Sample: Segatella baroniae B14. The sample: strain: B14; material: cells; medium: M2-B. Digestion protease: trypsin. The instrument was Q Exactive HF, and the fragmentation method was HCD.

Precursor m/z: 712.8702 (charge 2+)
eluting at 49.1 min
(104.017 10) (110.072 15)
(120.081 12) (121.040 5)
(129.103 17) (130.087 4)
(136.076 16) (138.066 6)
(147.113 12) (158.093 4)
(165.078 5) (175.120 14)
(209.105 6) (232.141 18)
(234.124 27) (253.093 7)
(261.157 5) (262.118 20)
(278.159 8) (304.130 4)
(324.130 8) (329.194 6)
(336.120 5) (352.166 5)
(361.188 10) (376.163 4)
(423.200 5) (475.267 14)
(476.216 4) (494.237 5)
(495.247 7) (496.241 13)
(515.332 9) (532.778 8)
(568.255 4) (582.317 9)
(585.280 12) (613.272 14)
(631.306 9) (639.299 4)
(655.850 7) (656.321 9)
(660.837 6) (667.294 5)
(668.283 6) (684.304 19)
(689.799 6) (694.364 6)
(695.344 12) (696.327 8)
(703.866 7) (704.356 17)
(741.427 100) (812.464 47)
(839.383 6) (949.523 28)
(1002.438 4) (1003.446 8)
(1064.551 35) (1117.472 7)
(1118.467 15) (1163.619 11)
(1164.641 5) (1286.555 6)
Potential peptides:
1. NFVDHAPEAVVAR - 99%
Chemical formula: C63H97N19O19; Calculated monoisotopic mass: 1423.7208 Da; Error: +3.5 ppm; Explained intensity: 64%; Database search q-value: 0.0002; Organism: Segatella baroniae; Observed mass: 1423.726 Da; Order not shown by the fragments: P7-E8, A9-A12
Fragment annotation: 175.120 [y1], 515.332 [y5], 741.427 [y7], 812.464 [y8], 949.523 [y9], 475.267 [y9^2], 1064.551 [y10], 532.778 [y10^2], 1163.619 [y11], 582.317 [y11^2], 655.850 [y12^2], 262.118 [b2], 361.188 [b3], 476.216 [b4], 613.272 [b5], 684.304 [b6], 158.093 [y1-17], 667.294 [b6-17], 234.124 [a2], 585.280 [a5], 656.321 [a6], 703.866 [parent-18^2], 704.356 [parent-17^2], 209.105 [int HA], 253.093 [int DH], 324.130 [int DHA], 423.200 [int VDHA], 110.072 [imm. H], 120.081 [imm. F]